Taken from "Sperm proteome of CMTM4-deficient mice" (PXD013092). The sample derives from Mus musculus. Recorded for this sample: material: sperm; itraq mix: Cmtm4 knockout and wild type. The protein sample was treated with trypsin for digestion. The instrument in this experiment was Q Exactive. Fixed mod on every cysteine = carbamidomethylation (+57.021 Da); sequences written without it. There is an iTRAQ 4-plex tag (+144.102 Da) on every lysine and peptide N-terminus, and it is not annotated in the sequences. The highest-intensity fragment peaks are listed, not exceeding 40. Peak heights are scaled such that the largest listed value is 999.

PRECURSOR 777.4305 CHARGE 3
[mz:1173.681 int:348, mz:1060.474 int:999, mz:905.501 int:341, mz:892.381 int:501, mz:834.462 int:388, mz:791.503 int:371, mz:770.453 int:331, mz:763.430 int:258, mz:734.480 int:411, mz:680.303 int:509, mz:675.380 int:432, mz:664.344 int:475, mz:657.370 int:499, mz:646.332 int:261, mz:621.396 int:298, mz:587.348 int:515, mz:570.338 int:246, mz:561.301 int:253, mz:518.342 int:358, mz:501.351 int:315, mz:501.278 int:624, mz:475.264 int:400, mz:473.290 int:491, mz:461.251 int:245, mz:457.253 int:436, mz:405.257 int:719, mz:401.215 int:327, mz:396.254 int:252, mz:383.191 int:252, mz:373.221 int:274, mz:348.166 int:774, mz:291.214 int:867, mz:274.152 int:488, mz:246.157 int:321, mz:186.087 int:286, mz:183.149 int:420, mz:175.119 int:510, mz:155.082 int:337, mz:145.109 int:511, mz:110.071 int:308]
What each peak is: {"y1 +K": 291.214, "y2 +N": 405.257, "y3 +I": 518.342, "y5 +NM": 763.430, "y6 +A": 834.462, "y7 +A": 905.501, "b1 +T": 246.157, "b3 +QT": 475.264, "b5 +IS": 675.380, "y8-NH3++": 501.278, "b3-H2O": 457.253, "b4-H2O": 570.338, "b5-H2O": 657.370, "b6-H2O": 770.453, "whole tag": 145.109}
Matches: {"TQTISLGQGQGPIAANMINK": "fairly high"}
Modified residues: only the fixed ones; Chemical formula: C94[13C]6H172N28[15N]2O31S; Calculated mass: 2329.2667 Da; Precursor error: +1.3 ppm; Backbone bonds with an ion: 9 of 19; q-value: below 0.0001; From protein: Dynein axonemal heavy chain 3 (Dnah3, Q8BW94); Location: 3516-3535; Observed mass: 2329.270 Da; Residues the ladder does not order: Q2-T3, I4-S5, L6-I13, N16-M17